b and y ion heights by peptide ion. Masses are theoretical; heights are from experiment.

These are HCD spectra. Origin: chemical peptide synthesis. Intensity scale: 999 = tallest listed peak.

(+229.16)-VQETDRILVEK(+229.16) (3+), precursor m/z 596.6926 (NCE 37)
329.239   549 "b1"
376.276   739 "y1"
457.297   310 "b2"
479.761   599 "b6(2+)"
493.832   999 "y6(2+)"
505.318   819 "y2"
536.303   60 "b7(2+)"
551.345   70 "y7(2+)"
586.340   430 "b3"
592.845   170 "b8(2+)"
601.869   320 "y8(2+)"
604.387   879 "y3"
642.380   100 "b9(2+)"
666.390   50 "y9(2+)"
687.387   170 "b4"
706.901   130 "b10(2+)"
717.471   480 "y4"
730.420   240 "y10(2+)"
802.414   490 "b5"
830.555   300 "y5"

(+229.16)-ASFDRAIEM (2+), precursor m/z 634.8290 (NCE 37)
150.058   243 "y1"
279.101   67 "y2"
301.207   310 "b1"
388.239   257 "b2"
403.722   580 "b5(2+)"
439.240   203 "b6(2+)"
495.782   283 "b7(2+)"
535.308   351 "b3"
560.303   378 "b8(2+)"
619.323   837 "y5"
650.335   999 "b4"
877.473   67 "b6"
881.419   108 "y7"
968.451   446 "y8"

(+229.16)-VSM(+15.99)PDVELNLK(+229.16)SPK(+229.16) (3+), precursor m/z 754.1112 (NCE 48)
329.239   819 "b1"
376.276   539 "y1"
416.271   789 "b2"
459.313   60 "y4(2+)"
473.328   999 "y2"
515.855   50 "y5(2+)"
560.361   360 "y3"
563.306   110 "b3"
572.876   50 "y6(2+)"
629.418   60 "y7(2+)"
743.474   30 "y9(2+)"
775.386   50 "b5"
849.514   20 "y11(2+)"
917.618   60 "y4"
1003.497   20 "b7"
1030.703   20 "y5"
1144.745   20 "y6"